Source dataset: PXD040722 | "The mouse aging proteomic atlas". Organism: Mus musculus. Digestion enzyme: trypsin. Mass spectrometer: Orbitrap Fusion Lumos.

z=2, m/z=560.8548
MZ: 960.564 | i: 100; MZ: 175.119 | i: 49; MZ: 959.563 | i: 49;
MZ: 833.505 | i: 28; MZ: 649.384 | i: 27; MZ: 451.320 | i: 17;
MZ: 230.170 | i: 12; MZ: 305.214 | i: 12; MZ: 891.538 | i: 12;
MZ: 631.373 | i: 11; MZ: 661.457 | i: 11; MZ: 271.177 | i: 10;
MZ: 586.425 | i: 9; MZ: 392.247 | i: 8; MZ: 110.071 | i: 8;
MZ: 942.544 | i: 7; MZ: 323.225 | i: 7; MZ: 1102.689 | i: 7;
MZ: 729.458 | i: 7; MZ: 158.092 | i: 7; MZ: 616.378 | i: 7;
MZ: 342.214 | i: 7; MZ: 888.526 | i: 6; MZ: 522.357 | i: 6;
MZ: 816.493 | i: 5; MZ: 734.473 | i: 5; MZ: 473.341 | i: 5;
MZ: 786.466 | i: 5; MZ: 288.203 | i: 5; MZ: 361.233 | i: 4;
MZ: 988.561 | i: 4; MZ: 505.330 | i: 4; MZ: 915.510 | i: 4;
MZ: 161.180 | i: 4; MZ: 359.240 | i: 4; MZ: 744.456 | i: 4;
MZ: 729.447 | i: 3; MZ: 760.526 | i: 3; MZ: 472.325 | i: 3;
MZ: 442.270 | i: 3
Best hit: [+304.2071]-SIGSIALR (99%)
Modifications: a TMTpro tag on the N-terminus; Molecular formula: C43[13C]7H90N12[15N]2O14; Monoisotopic mass: 1119.6936 Da; Precursor error: +1.2 ppm; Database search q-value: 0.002; Protein's organism: Mus musculus; Neutral mass: 1119.695 Da; Order not fixed by the main ion series: G3-S4
Labelled peaks: [(158.09, "y1-NH3"), (175.12, "y1"), (271.18, "y2-NH3"), (288.20, "y2"), (305.21, "intact tag"), (342.21, "y3-NH3"), (359.24, "y3"), (392.25, "b1"), (472.33, "y4"), (505.33, "b2"), (616.38, "y6"), (631.37, "b4-H2O"), (649.38, "b4"), (729.46, "y7"), (744.46, "b5-H2O"), (833.51, "b6")]